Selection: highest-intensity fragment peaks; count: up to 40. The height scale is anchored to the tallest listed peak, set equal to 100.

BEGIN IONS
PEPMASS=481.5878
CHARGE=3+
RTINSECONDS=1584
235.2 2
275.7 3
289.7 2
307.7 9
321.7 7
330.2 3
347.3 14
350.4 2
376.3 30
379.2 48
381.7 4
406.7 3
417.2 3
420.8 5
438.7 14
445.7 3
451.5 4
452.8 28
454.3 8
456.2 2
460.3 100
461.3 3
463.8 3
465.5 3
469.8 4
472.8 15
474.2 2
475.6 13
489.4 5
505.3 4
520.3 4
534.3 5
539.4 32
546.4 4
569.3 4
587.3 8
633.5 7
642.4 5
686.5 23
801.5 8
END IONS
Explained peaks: y1 +K[TMT6plex] 376.3 | y2 +Y 539.4 | y3 +F 686.5 | y4 +D 801.5 | y5^2+ +H 469.8 | b2 +[TMT6plex]-QM[Oxidation] 505.3 | b3 +H 642.4 | b3^2+ 321.7 | b4^2+ +D 379.2 | b5^2+ +F 452.8 | a1 330.2 | precursor-H2O^3+ 475.6
ID: [TMT6plex]-QM[Oxidation]HDFYK[TMT6plex]
Match probability: 99%
Mods: a TMT 6/10/11-plex tag on the N-terminus, oxidation on M2 and a TMT 6/10/11-plex tag on K7
Monoisotopic mass: 1441.7430 Da
Error: -1.0 ppm
Intensity explained: 46%
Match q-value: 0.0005
Species: Homo sapiens
Precursor neutral mass: 1441.742 Da
Order taken from the database: Q1-M2

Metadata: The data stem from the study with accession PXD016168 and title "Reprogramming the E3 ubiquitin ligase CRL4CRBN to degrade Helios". Species of origin: Homo sapiens. Sample conditions: run type: fraction series; strain: Jurkat; material: cells; health: T-cell acute lymphoblastic leukemia cell line; time: 4 hours; tmt channels: vehicle (DMSO) x3, ALV1 1 µM, ALV2 1 µM; fraction: 15. Digestion of the proteins employed trypsin. Instrument = Orbitrap Fusion Lumos; fragmentation = CID. Low-resolution MS/MS; allow 0.5 m/z on fragment masses.